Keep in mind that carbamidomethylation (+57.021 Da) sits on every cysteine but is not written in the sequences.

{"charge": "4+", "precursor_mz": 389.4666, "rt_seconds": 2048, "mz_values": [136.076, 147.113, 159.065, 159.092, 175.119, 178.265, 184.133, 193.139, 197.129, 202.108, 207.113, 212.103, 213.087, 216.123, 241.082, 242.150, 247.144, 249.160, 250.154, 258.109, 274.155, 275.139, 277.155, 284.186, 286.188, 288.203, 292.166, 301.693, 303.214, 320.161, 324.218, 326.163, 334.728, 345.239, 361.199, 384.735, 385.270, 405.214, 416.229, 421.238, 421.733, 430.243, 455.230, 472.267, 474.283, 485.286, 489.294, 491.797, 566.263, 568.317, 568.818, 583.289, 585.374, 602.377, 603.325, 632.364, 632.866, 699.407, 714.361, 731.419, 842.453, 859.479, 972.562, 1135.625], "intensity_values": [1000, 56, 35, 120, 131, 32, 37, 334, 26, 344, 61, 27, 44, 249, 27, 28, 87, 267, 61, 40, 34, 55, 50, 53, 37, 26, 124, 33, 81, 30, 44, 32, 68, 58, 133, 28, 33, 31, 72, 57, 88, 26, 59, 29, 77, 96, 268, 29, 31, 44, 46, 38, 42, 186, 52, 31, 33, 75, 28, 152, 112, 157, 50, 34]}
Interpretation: GAYKYIQELWRK (very strong)
Modifications: none; Chemical formula: C74H111N19O18; Calculated monoisotopic mass: 1553.8354 Da; Precursor error: +1.2 ppm; Bonds covered: 9 of 11; Organism: Homo sapiens; Residues whose order the peaks leave open: G1-Y3
Peaks accounted for:
136.076,Imm-Y
147.113,y1
159.092,Imm-W
242.150,int(IQ)
249.160,int(YI-CO)
258.109,int(QE)
277.155,int(YI)
286.188,y2-NH3
292.166,int(YK)
301.693,y4(2+)
303.214,y2
405.214,int(YIQ)
421.238,y6-H2O(2+)
421.733,y6-NH3(2+)
430.243,y6(2+)
455.230,int(YKY)
472.267,y3-NH3
489.294,y3
566.263,b5-NH3
568.317,y8(2+)
568.818,y8(2+) iso1
583.289,b5
602.377,y4
632.364,y9(2+)
632.866,y9(2+) iso1
731.419,y5
842.453,y6-NH3
859.479,y6
972.562,y7
1135.625,y8

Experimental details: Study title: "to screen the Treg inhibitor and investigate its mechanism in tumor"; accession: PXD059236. The origin of the sample is Homo sapiens. Sample details: strain: HEK293T expressing RUNX1-Clu-Myc; genotype: overexpression of RUNX1-Clu-Myc; treatment: MG132 then Lanatoside C; dose: MG132 5 µM; time: MG132 1 h, then Lanatoside C 6 h. Peptides were produced with trypsin as the protease. Run on Orbitrap Fusion Lumos, fragmented with HCD.